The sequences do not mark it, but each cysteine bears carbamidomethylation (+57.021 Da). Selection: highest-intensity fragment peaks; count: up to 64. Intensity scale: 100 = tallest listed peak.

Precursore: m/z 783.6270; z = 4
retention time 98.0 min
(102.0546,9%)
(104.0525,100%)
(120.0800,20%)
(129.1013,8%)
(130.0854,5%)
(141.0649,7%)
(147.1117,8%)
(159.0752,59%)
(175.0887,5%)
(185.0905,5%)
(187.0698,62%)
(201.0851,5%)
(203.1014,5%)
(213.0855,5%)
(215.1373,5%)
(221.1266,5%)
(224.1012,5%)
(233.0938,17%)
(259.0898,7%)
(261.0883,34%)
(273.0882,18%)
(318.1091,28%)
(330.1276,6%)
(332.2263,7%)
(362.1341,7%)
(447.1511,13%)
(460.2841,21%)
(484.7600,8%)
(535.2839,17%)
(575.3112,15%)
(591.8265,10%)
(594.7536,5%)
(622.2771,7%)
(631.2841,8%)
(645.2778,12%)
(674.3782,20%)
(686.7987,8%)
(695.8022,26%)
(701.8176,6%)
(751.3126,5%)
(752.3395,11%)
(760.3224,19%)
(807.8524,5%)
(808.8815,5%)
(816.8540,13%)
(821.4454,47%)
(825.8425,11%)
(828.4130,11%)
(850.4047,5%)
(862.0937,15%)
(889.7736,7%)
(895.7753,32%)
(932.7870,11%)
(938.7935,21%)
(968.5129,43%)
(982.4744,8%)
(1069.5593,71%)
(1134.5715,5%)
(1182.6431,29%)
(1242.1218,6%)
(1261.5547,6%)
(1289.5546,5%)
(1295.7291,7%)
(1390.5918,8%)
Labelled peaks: y1+ +K at 147.1117; y3+ +GK at 332.2263; y4+ +Q at 460.2841; y5+ +D at 575.3112; y6+ +V at 674.3782; y7+ +F at 821.4454; y8+ +F at 968.5129; y8++ at 484.7600; y9+ +T at 1069.5593; y9++ at 535.2839; y10+ +L at 1182.6431; y10++ at 591.8265; y11+ +L at 1295.7291; y20++ at 1134.5715; y22++ +SQ at 1242.1218; y22+++ at 828.4130; y23+++ +T at 862.0937; y24+++ +T at 895.7753; y25+++ +E at 938.7935; y26+++ +M at 982.4744; b2+ +DA at 187.0698; b3+ +M at 318.1091; b4+ +E at 447.1511; y1-H2O+ at 129.1013; y1-NH3+ at 130.0854; a2+ at 159.0752; TT-H2O internal at 185.0905; AE internal at 201.0851; TT internal at 203.1014; LT internal at 215.1373; ME-CO internal at 233.0938; EE internal at 259.0898; ME internal at 261.0883; AEE internal at 330.1276; MET internal at 362.1341; immonium E at 102.0546; immonium M at 104.0525; immonium F at 120.0800
Match: DAMETTSQSGDRDLAEELLTFFVDQGKK - secure, 99%
Monoisotopic mass: 3130.4765 Da
Mass error: +0.8 ppm
Backbone bonds with an ion: 16 of 27
Taxon: Marchantia polymorpha
Measured neutral mass: 3130.479 Da

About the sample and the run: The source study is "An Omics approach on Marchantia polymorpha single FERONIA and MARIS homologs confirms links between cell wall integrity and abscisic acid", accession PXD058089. The material is from Marchantia polymorpha. The sample: run type: fraction series; material: thallus with rhizoids; pooled conditions: Tak-1, Tak-2, Mpfer-1, Mpmri-1; extract: strong cation exchange fractionation; fraction: SCX fraction 8. Proteolytic enzyme: trypsin. The instrument was Q Exactive Plus, and the fragmentation method was HCD.